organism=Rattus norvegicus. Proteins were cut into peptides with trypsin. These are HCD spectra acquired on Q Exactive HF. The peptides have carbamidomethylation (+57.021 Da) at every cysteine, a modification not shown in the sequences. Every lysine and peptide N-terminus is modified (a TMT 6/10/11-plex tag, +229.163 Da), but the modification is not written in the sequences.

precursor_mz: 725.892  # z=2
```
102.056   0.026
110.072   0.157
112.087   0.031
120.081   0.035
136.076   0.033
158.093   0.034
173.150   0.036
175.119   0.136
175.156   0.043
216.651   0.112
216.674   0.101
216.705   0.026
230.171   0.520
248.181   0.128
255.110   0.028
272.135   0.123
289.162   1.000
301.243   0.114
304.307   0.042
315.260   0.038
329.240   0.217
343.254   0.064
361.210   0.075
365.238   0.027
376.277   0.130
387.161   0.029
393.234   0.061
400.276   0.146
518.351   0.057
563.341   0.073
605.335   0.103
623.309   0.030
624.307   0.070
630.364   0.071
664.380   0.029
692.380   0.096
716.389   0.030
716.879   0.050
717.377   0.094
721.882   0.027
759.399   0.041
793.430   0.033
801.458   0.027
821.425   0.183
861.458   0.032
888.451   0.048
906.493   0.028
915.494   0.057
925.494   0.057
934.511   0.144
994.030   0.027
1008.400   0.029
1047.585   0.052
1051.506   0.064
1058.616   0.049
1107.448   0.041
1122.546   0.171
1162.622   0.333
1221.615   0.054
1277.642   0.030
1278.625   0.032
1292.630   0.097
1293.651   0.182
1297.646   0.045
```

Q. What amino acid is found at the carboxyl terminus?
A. Arginine, written R.

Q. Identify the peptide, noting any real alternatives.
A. VAYEELLDNR
Reliability: confident
Runners-up: n/a

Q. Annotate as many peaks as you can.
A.
| m/z | ion |
|---|---|
| 102.056 | Imm-E |
| 112.087 | Imm-R-NH3 |
| 136.076 | Imm-Y |
| 158.093 | y1-NH3 |
| 175.119 | y1 |
| 230.171 | whole tag |
| 272.135 | y2-NH3 |
| 289.162 | y2 |
| 301.243 | a1 |
| 329.240 | b1 |
| 387.161 | y3-NH3 |
| 400.276 | b2 |
| 563.341 | b3 |
| 630.364 | y5 |
| 692.380 | b4 |
| 716.879 | precursor-H2O 2+ |
| 717.377 | precursor-NH3 2+ |
| 759.399 | y6 |
| 793.430 | a5 |
| 821.425 | b5 |
| 888.451 | y7 |
| 934.511 | b6 |
| 1047.585 | b7 |
| 1051.506 | y8 |
| 1122.546 | y9 |
| 1162.622 | b8 |